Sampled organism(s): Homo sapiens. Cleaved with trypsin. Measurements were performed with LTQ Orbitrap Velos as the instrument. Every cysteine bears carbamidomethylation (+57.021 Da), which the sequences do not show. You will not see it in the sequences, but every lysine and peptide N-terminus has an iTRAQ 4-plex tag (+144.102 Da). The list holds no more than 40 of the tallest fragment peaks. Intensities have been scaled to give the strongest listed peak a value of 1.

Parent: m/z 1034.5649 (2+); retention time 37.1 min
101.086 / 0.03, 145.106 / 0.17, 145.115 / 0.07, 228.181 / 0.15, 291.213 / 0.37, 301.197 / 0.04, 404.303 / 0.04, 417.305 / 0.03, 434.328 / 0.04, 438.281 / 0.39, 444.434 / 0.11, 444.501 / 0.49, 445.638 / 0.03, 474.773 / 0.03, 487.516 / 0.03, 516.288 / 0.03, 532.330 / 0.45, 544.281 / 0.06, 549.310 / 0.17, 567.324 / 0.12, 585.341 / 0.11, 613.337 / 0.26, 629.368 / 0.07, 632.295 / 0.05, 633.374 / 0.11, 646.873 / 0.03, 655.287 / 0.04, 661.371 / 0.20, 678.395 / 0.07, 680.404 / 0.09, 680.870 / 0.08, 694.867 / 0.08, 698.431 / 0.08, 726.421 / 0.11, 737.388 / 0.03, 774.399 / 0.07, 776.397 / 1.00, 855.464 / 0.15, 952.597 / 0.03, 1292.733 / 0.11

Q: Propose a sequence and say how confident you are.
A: KDEDPENKIEFK
Match probability: 0.99

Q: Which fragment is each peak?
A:
291.213: y1
417.305: b1
438.281: y2
516.288: int. ENK
532.330: b2
549.310: y3-H2O
567.324: y3
613.337: int. PENK
629.368: int. ENKI
633.374: a3
646.873: y8 2+
661.371: b3
680.404: y4
694.867: b8 2+
726.421: int. PENKI
776.397: b4
855.464: int. PENKIE
952.597: y5
1292.733: y8

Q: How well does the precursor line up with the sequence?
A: The theoretical value, m/z 1034.5740, yields a relative error of -8.8 ppm.